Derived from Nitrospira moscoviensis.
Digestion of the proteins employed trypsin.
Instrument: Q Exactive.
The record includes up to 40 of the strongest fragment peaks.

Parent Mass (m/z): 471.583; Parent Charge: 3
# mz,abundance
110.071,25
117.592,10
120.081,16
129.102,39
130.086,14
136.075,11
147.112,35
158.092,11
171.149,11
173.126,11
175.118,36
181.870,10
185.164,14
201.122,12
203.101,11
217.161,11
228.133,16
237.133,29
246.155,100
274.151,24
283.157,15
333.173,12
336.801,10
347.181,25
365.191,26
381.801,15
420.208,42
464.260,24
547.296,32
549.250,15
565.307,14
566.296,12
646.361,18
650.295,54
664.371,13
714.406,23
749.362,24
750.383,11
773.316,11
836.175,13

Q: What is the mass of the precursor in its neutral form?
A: That works out to 1411.727 Da: (m/z − 1.00728) × 3.

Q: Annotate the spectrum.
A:
  147.112 y1
  333.173 y3
  420.208 y4
  549.250 y5
  650.295 y6
  749.362 y7
  237.133 b2
  365.191 b3
  464.260 b4
  565.307 b5
  283.157 b5++
  664.371 b6
  129.102 y1-H2O
  130.086 y1-NH3
  347.181 b3-H2O
  547.296 b5-H2O
  274.151 b5-H2O++
  646.361 b6-H2O
  173.126 int VT-CO
  201.122 int VT
  228.133 int VQ
  110.071 imm(H)

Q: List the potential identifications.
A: HVQVTVVTESGEK
Confidence: 99%

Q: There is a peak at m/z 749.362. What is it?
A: m/z 749.362 represents y7, namely the last 7 residues (VTESGEK), charge 1+.

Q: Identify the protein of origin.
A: Gamma-glutamylcyclotransferase (NITMOv2_1740, A0A0K2GB37), residues 88 to 100.

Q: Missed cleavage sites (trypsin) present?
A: No site was missed.